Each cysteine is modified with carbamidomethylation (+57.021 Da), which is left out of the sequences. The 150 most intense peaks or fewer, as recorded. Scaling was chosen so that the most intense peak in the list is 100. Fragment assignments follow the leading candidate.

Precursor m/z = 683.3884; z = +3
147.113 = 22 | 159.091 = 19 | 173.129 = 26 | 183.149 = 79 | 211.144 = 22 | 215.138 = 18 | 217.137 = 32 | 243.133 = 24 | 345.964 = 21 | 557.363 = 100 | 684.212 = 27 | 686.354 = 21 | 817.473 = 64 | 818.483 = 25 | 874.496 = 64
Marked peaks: 147.113 is y1 | 183.149 is int(IP-CO) | 211.144 is int(IP) | 215.138 is a2 | 243.133 is b2 | 557.363 is y5 | 686.354 is b6-H2O | 817.473 is y7 | 818.483 is y7 13C | 874.496 is y8
Sequence: ELFNSIIPLFGPYPSLLK - 90%
Monoisotopic mass: 2047.1394 Da | Error: +1.9 ppm | Bonds covered: 5 of 17 | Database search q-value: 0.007 | Protein: Dedicator of cytokinesis protein 4 (Dock4, P59764) | Taxon: Mus musculus | Residues whose order the peaks leave open: E1-L2, F3-F10, P12-Y13, P14-L17

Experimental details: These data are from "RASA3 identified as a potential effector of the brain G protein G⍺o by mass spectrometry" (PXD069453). Derived from Mus musculus. Conditions of this sample: material: whole brain lysate immunoprecipitate; treatment: anti-Gαo IP, GTPγS; dose: 100 µM nucleotide; extract: gel plug in-gel tryptic digest. Protease for the digest: trypsin. Run on Q Exactive Plus.